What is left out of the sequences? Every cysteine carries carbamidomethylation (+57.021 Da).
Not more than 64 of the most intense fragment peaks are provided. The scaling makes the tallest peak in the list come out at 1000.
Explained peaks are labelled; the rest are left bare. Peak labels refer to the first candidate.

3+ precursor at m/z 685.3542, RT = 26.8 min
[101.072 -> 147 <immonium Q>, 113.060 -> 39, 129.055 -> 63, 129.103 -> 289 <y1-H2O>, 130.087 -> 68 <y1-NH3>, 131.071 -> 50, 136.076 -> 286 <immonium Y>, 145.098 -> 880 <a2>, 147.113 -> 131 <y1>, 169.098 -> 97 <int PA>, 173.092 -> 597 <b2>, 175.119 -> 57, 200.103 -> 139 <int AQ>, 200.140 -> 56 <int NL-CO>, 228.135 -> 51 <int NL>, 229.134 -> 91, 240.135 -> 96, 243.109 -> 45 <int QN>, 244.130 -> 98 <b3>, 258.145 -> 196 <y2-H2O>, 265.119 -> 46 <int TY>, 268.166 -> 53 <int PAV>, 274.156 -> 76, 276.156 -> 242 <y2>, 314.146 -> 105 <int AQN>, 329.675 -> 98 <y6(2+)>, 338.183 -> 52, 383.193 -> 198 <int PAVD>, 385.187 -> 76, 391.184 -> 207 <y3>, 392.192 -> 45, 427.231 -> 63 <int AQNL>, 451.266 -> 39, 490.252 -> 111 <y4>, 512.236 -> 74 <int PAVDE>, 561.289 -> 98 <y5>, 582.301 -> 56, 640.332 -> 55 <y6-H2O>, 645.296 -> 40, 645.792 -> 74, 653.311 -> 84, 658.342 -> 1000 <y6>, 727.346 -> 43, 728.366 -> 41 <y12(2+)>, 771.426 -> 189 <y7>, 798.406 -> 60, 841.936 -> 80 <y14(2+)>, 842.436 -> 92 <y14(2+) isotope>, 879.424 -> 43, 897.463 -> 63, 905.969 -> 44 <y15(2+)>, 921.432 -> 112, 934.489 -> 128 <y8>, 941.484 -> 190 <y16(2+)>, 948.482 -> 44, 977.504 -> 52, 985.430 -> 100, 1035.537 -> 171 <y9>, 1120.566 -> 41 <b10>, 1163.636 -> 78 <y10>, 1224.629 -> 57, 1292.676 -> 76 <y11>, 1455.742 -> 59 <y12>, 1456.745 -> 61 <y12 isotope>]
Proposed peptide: TAAQNLYEKTYLPAVDEK
Assignment confidence: firm
Mods: none | Molecular formula: C92H144N22O31 | Bond coverage: 15 of 17 | Protein: Apolipoprotein C-II (APOC2, P02655) | Protein positions: 53-70 | Measured neutral mass: 2053.041 Da

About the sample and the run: The sample was prepared from Homo sapiens. HDL isolated from plasma, digested; peptides separated by strong cation exchange in salt steps (2–500 mM) followed by reversed-phase LC-MS/MS on a Q Exactive. Recorded for this sample: material: high density lipoprotein (HDL) particles; clinical group: chronic heart failure, NYHA class IIIb; fraction: SCX salt step 50 mM; method: 2D SCX/RP LC-MS/MS, Q Exactive. Proteolysis was carried out with trypsin. Fragmentation | HCD.